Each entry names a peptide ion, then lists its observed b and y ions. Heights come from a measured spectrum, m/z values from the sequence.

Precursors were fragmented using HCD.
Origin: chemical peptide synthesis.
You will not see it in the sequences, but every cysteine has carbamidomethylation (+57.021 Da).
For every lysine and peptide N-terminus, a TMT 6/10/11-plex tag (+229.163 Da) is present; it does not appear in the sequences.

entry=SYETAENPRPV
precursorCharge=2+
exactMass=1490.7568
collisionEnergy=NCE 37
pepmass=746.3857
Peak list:
- [215.14]=879 y2
- [317.20]=519 b1
- [371.24]=50 y3
- [468.29]=629 y4
- [480.27]=250 b2
- [582.34]=599 y5
- [609.31]=509 b3
- [639.32]=999 b9++
- [687.85]=90 b10++
- [710.36]=330 b4
- [711.38]=130 y6
- [781.39]=440 b5
- [782.42]=240 y7
- [883.46]=410 y8
- [910.44]=719 b6
- [1012.51]=170 y9
- [1024.48]=609 b7
- [1121.53]=60 b8
- [1175.57]=220 y10

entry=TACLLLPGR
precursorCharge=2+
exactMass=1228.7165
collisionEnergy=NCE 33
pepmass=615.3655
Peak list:
- [175.12]=709 y1
- [232.14]=50 y2
- [329.19]=709 y3
- [331.22]=360 b1
- [402.26]=230 b2
- [442.28]=180 y4
- [555.36]=140 y5
- [562.29]=320 b3
- [668.45]=120 y6
- [675.37]=729 b4
- [788.45]=999 b5
- [828.48]=160 y7
- [899.51]=340 y8
- [901.54]=819 b6
- [1055.61]=90 b8

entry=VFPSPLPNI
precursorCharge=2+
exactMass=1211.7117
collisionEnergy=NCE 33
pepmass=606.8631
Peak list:
- [246.14]=180 y2
- [329.24]=110 b1
- [343.20]=999 y3
- [456.28]=10 y4
- [476.31]=330 b2
- [553.33]=10 y5
- [573.36]=20 b3
- [660.39]=280 b4
- [757.44]=20 b5
- [870.53]=939 b6
- [1081.62]=10 b8

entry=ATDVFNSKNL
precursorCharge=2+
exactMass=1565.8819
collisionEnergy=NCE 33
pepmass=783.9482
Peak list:
- [301.21]=380 b1
- [402.26]=150 b2
- [517.28]=999 b3
- [603.40]=110 y3
- [616.35]=330 b4
- [661.38]=390 b8++
- [690.43]=160 y4
- [718.40]=619 b9++
- [763.42]=180 b5
- [804.48]=230 y5
- [877.46]=130 b6
- [951.55]=290 y6
- [964.49]=60 b7
- [1050.61]=450 y7
- [1165.64]=130 y8
- [1266.69]=200 y9

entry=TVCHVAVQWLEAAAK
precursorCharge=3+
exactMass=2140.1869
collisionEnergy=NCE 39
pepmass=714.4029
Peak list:
- [331.22]=50 b1
- [364.19]=999 b4++
- [376.28]=400 y1
- [413.73]=669 b5++
- [430.29]=110 b2
- [447.31]=470 y2
- [449.24]=949 b6++
- [498.78]=360 b7++
- [518.35]=420 y3
- [562.81]=340 b8++
- [589.39]=480 y4
- [590.32]=340 b3
- [655.85]=40 b9++
- [712.39]=20 b10++
- [718.43]=450 y5
- [727.38]=310 b4
- [776.91]=10 b11++
- [826.44]=120 b5
- [831.51]=220 y6
- [897.48]=120 b6
- [996.55]=70 b7
- [1017.59]=90 y7
- [1124.61]=40 b8
- [1145.65]=30 y8
- [1244.72]=10 y9

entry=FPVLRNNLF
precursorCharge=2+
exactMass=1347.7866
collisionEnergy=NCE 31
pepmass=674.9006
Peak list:
- [166.09]=50 y1
- [279.17]=20 y2
- [377.24]=480 b1
- [421.78]=100 b5++
- [478.80]=60 b6++
- [535.82]=100 b7++
- [573.36]=100 b3
- [592.36]=140 b8++
- [686.44]=120 b4
- [776.44]=30 y6
- [875.51]=30 y7
- [972.56]=999 y8

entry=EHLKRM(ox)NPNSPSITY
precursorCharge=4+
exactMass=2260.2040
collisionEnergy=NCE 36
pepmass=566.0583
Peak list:
- [182.08]=999 y1
- [283.13]=569 y2
- [359.21]=40 b1
- [461.94]=30 b7+++
- [483.81]=10 b4++
- [496.27]=10 b2
- [532.30]=70 b9+++
- [561.31]=170 b10+++
- [593.66]=50 b11+++
- [622.67]=519 b12+++
- [660.37]=90 b13+++
- [692.40]=20 b7++
- [694.05]=20 b14+++
- [797.95]=20 b9++
- [841.46]=20 b10++
- [933.51]=90 b12++

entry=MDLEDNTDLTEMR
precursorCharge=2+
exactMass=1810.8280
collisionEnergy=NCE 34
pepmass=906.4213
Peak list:
- [175.12]=380 y1
- [306.16]=709 y2
- [361.21]=280 b1
- [435.20]=50 y3
- [476.24]=849 b2
- [536.25]=90 y4
- [589.32]=200 b3
- [649.33]=999 y5
- [718.36]=280 b4
- [764.36]=70 y6
- [833.39]=599 b5
- [947.43]=90 b6
- [979.45]=559 y8
- [1048.48]=70 b7
- [1094.48]=150 y9
- [1163.51]=599 b8
- [1223.52]=130 y10
- [1276.59]=100 b9
- [1336.60]=370 y11
- [1377.64]=50 b10
- [1451.63]=160 y12
- [1506.68]=120 b11
- [1637.72]=40 b12

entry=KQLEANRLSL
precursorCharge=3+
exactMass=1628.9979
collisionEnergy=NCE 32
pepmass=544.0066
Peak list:
- [132.10]=166 y1
- [219.13]=333 y2
- [294.22]=500 b1++
- [358.25]=500 b2++
- [414.79]=666 b3++
- [479.31]=999 b4++
- [514.83]=416 b5++
- [571.85]=500 b6++
- [602.36]=83 y5
- [673.40]=416 y6
- [802.44]=333 y7
- [915.53]=166 y8
- [1043.58]=250 y9

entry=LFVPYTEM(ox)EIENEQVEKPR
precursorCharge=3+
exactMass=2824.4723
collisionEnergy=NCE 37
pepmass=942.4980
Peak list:
- [175.12]=140 y1
- [272.17]=170 y2
- [315.22]=100 y3++
- [343.25]=420 b1
- [379.74]=20 y4++
- [429.27]=20 y5++
- [490.32]=829 b2
- [493.30]=80 y6++
- [557.82]=30 y7++
- [589.39]=999 b3
- [614.85]=120 y8++
- [629.43]=140 y3
- [679.37]=70 y9++
- [686.44]=30 b4
- [735.91]=80 y10++
- [758.47]=110 y4
- [800.43]=130 y11++
- [849.51]=200 b5
- [857.54]=80 y5
- [950.55]=100 b6
- [985.60]=100 y6
- [1079.60]=110 b7
- [1114.64]=80 y7
- [1119.05]=50 y16++
- [1168.59]=10 y17++
- [1228.68]=150 y8
- [1355.68]=20 b9
- [1357.73]=180 y9
- [1470.81]=70 y10
- [1599.85]=30 y11

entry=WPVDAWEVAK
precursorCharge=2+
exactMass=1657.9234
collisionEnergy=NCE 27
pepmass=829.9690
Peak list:
- [376.28]=125 y1
- [416.25]=999 b1
- [447.31]=125 y2
- [546.38]=125 y3
- [622.35]=125 y9++
- [727.40]=375 b4
- [932.54]=375 y6
- [1243.69]=749 y9

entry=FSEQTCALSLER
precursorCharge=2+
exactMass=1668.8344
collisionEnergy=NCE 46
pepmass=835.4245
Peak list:
- [175.12]=999 y1
- [304.16]=90 y2
- [377.24]=430 b1
- [417.25]=80 y3
- [464.27]=330 b2
- [504.28]=100 y4
- [593.31]=639 b3
- [617.36]=40 y5
- [688.40]=70 y6
- [721.37]=430 b4
- [822.42]=210 b5
- [848.43]=40 y7
- [949.48]=30 y8
- [982.45]=130 b6
- [1053.49]=60 b7
- [1077.54]=30 y9